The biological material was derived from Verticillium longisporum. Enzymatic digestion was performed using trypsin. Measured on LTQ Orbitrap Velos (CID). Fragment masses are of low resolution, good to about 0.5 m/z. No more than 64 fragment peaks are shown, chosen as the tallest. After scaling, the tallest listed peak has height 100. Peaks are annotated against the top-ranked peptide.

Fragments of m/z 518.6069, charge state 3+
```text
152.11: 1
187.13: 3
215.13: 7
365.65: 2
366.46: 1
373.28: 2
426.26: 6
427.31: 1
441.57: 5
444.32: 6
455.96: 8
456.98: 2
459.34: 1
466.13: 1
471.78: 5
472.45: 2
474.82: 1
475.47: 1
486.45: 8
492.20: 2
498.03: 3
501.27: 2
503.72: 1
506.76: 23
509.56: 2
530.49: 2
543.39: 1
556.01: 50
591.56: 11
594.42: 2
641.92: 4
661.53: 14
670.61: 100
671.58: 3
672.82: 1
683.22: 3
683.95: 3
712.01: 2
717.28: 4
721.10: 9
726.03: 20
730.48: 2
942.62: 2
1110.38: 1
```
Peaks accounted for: 215.13 = b2, 426.26 = b5-H2O, 427.31 = b5-H2O isotope, 444.32 = b5, 471.78 = y8++, 556.01 = y10++, 591.56 = y11++, 641.92 = y12++, 661.53 = y13-H2O++, 670.61 = y13++, 712.01 = y14-H2O++, 721.10 = y14++, 942.62 = y8
Leading candidate: LTGTAPAPDSIAHFR, confident
Mods: none
Elemental formula: C69H108N20O21
Monoisotopic mass: 1552.7998 Da
Cleavages seen: 6 of 14
Neutral mass: 1552.799 Da